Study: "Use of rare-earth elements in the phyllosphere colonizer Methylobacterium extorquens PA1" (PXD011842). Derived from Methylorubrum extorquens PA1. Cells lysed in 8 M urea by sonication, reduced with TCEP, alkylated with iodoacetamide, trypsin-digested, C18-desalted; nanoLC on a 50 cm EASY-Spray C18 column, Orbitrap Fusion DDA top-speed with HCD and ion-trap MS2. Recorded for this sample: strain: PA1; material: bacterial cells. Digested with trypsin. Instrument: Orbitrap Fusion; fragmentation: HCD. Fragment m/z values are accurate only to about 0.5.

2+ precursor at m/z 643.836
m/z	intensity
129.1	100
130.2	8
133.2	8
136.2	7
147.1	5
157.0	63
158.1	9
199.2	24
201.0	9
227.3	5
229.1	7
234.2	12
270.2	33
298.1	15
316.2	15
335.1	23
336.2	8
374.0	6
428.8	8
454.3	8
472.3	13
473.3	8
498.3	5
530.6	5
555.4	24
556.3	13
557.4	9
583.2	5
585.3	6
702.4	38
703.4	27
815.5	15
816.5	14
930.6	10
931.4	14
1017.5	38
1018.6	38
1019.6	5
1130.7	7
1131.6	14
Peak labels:
| m/z | ion |
|---|---|
| 147.1 | y1 |
| 234.2 | y2 |
| 335.1 | y3 |
| 498.3 | y4 |
| 555.4 | y5 |
| 702.4 | y6 |
| 815.5 | y7 |
| 930.6 | y8 |
| 1017.5 | y9 |
| 1130.7 | y10 |
| 157.0 | b1 |
| 270.2 | b2 |
| 472.3 | b4 |
| 585.3 | b5 |
| 454.3 | b4-18 |
| 129.1 | a1 |
| 136.2 | Imm-Y |
Possible peptides:
1. (carb)-IISDIFGYTSK [highly likely, 90%]
Chemical formula: C59H91N13O19 | Calculated mass: 1285.6554 Da | Matched intensity: 60% | Bond coverage: 10 of 10 | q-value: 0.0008 | Observed mass: 1285.657 Da